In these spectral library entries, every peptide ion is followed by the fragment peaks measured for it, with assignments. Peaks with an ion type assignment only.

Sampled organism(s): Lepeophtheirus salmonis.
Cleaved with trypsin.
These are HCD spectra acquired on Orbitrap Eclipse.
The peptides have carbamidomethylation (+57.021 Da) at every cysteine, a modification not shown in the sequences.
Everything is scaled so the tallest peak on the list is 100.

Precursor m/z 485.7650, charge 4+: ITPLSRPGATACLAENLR
133.043 19 immonium C(cam)
173.092 3 internal AT
175.119 10 y1
183.149 12 internal PL-28
187.144 38 a2
201.087 3 internal AE
211.144 6 internal PL
215.139 32 b2
288.204 5 y2
301.667 4 y5^2
385.221 3 y3-17
402.247 29 y3
438.228 2 y7^2
454.278 5 internal PLSR
513.280 8 y4-18
531.290 83 y4
575.976 4 y16^3
576.309 5 y16^3 isotope
584.317 4 y5-18
602.327 100 y5
715.411 33 y6
758.390 22 y14^2
814.931 17 y15^2
875.441 16 y7
946.479 4 y8
Certainty: 0.99

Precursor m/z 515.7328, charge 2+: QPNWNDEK
129.102 18 y1-18
130.086 10 y1-17
147.113 19 y1
159.092 5 immonium W
208.108 20 b2-18
209.092 22 b2-17
230.077 2 internal ND
258.145 43 y2-18
273.135 7 internal NW-28
276.156 42 y2
301.130 6 internal NW
322.152 4 b3-18
323.136 32 b3-17
359.121 3 internal NDE
373.173 3 y3-18
391.183 14 y3
394.664 2 y6-17^2
451.705 4 y7^2
487.218 3 y4-18
488.201 8 y4-17
505.227 45 y4
506.729 100 p-18^2
509.217 4 b4-17
530.201 3 internal NWND
622.276 5 b5-18
674.280 5 y5-17
691.306 26 y5
737.302 55 b6-18
788.329 10 y6-17
805.348 31 y6
866.344 17 b7-18
884.360 5 b7
902.402 4 y7
Certainty: 0.99